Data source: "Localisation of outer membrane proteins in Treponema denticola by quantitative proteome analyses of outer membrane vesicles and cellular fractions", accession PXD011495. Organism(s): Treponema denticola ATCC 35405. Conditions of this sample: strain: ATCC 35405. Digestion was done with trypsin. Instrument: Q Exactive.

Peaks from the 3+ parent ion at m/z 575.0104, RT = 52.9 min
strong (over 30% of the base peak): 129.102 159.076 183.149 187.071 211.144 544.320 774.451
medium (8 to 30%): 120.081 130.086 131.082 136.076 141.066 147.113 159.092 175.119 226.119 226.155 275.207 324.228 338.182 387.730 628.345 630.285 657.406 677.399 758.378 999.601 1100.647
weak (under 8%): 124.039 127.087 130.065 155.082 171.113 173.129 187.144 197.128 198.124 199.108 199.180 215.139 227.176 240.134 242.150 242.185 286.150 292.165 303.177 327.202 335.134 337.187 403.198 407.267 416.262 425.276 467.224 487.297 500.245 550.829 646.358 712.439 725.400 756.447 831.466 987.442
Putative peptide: GELPLITPKPPAAYKK (high, 99%)
PTMs: none; Molecular formula: C82H135N19O21; Precursor error: +0.8 ppm; Share of listed intensity explained: 46%; Bond coverage: 8 of 15; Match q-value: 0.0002; Measured neutral mass: 1722.009 Da
Fragment ions: {"y1-H2O": 129.102, "y1-NH3": 130.086, "Y immonium": 136.076, "y1": 147.113, "a2": 159.076, "b2": 187.071, "int. PAA": 240.134, "y2": 275.207, "int. LPL": 324.228, "int. TPK": 327.202, "int. PPAA": 337.187, "y7++": 387.730, "int. PAAY": 403.198, "int. PLIT": 425.276, "y10++": 550.829, "int. PPAAYK": 628.345, "y6": 677.399, "y13++": 712.439, "y7": 774.451, "y9": 999.601, "y10": 1100.647}